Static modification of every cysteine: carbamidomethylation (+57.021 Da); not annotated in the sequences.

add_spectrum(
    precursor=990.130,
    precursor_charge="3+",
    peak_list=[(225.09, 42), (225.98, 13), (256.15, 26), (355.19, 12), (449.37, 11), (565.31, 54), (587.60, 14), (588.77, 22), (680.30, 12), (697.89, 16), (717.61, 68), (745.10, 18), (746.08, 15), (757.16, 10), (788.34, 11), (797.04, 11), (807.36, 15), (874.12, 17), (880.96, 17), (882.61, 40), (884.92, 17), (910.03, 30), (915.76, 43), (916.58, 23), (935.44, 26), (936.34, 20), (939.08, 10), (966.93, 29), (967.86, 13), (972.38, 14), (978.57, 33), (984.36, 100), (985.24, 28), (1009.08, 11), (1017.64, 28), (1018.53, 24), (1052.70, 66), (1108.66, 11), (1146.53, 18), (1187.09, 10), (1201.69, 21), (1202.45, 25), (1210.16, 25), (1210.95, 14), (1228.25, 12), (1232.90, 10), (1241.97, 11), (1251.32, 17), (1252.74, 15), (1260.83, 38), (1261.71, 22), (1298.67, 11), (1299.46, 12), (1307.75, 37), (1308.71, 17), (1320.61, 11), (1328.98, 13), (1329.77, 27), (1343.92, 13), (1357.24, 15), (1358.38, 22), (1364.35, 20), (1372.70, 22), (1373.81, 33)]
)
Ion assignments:
mz,ion
256.15,y2
355.19,y3
788.34,y15^2
874.12,y17^2
966.93,y19^2
1146.53,y22^2
1210.16,y23^2
1260.83,y24^2
1328.98,y25^2
1372.70,y26^2
915.76,y26^3
225.09,b2
807.36,b7
697.89,b13^2
1307.75,b25^2
1357.24,b26^2
797.04,b15-18^2
1298.67,b25-18^2
935.44,y10 or b8
1017.64,y20^2 or b18^2
984.36,prec-18^3
Candidates:
1. SHSHTQEQTGETASEEQR[+10.0083]PGGPSANVTK[+8.0142] 99%
Modified residues: a heavy SILAC label on R18 and a heavy SILAC label on K28
Elemental formula: C106[13C]12H188N34[15N]6O49
Theoretical neutral mass: 2967.3674 Da
Intensity explained: 38%
Backbone bonds with an ion: 11 of 27
Protein match: RNA polymerase II-associated protein 1 (RPAP1, Q9BWH6)
Residues: 264-291
Protein's organism: Homo sapiens
Measured neutral mass: 2967.368 Da

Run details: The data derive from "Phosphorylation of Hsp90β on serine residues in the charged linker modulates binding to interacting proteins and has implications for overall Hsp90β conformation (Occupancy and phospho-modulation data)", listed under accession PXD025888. Sample species: Homo sapiens. Acquisition was done on Orbitrap Fusion. Fragment masses are of low resolution, good to about 0.5 m/z.